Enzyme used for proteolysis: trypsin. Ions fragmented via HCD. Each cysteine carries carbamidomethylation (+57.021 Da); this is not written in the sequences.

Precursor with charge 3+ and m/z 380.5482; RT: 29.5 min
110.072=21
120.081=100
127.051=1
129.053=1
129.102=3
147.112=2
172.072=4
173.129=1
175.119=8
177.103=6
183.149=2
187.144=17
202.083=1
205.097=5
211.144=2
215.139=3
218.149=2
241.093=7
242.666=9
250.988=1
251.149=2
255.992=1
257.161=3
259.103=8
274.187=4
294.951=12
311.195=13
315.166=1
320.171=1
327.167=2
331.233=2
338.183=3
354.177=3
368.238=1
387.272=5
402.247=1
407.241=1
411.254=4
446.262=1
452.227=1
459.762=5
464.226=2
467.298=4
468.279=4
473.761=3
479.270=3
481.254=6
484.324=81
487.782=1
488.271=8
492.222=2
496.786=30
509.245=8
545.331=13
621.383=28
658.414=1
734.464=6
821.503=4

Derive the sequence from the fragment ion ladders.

Precursor (3+) at m/z 380.5482: neutral mass 1138.623 Da.

y-ion series, C-terminus onward, starting at 19.018 (water plus a proton):
y1 175.119: +156.101 = R
y2 274.187: +99.068 = V
y3 387.272: +113.085 = L/I
y4 484.324: +97.052 = P
y5 621.383: +137.059 = H
y6 734.464: +113.081 = L/I
y7 821.503: +87.039 = S
Last y ion to MH+: 318.13 = a gap of unknown composition

What the steps support is <gap 318.13>SLHPLVR; they leave the rest open. L = Leu or Ile.

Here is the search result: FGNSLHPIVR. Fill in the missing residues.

FGN accounts for the 318.13 gap (calc. 318.133).
Whole peptide: calculated 1138.625 Da, measured 1138.623.

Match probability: 0.99
Annotated peaks: 110.072: imm H; 120.081: imm F; 172.072: internal-GN; 175.119: y1; 177.103: a2; 183.149: internal-PI-CO; 202.083: internal-NS; 205.097: b2; 211.144: internal-PI; 241.093: internal-GNS-H2O; 242.666: y4++; 251.149: internal-LH; 257.161: y2-NH3; 259.103: internal-GNS; 274.187: y2; 311.195: y5++; 315.166: internal-NSL; 320.171: internal-SLH-H2O; 338.183: internal-SLH; 387.272: y3; 402.247: y7-H2O++; 411.254: y7++; 452.227: internal-NSLH; 459.762: y8-NH3++; 467.298: y4-NH3; 468.279: y8++; 484.324: y4; 487.782: y9-H2O++; 488.271: y9-NH3++; 496.786: y9++; 621.383: y5; 734.464: y6; 821.503: y7